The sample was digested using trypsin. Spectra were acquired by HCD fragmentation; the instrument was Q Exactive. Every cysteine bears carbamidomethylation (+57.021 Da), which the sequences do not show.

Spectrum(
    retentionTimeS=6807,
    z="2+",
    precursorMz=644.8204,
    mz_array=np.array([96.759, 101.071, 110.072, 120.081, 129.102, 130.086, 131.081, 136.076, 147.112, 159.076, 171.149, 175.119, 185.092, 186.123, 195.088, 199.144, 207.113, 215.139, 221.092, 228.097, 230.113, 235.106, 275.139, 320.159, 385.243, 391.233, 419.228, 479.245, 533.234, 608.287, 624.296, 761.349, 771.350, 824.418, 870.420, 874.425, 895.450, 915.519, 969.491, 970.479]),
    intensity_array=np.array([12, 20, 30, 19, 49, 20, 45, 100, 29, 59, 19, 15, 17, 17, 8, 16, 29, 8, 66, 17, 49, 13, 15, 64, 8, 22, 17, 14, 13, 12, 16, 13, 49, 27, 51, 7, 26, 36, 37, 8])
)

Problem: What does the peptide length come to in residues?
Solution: 12 residues in total.

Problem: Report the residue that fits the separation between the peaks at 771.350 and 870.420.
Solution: Peak-to-peak difference 99.070; matches valine (V), residue mass 99.068.

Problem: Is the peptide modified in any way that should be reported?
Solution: No modifications to list.

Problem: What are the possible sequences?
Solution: YGVVVYESSTGK (90%)

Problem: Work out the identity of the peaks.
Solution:
* 129.102 = y1-H2O
* 130.086 = y1-NH3
* 131.081 = internal TG-CO
* 136.076 = immonium Y
* 147.112 = y1
* 159.076 = internal TG
* 171.149 = internal VV-CO
* 186.123 = y2-H2O
* 199.144 = internal VV
* 221.092 = b2
* 320.159 = b3
* 391.233 = a4
* 419.228 = b4
* 479.245 = y5
* 608.287 = y6
* 771.350 = y7
* 870.420 = y8
* 969.491 = y9

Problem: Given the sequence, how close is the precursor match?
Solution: m/z calculated: 644.8246. Resulting error: -6.5 ppm.

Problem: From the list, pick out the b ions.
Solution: b2, b3 and b4.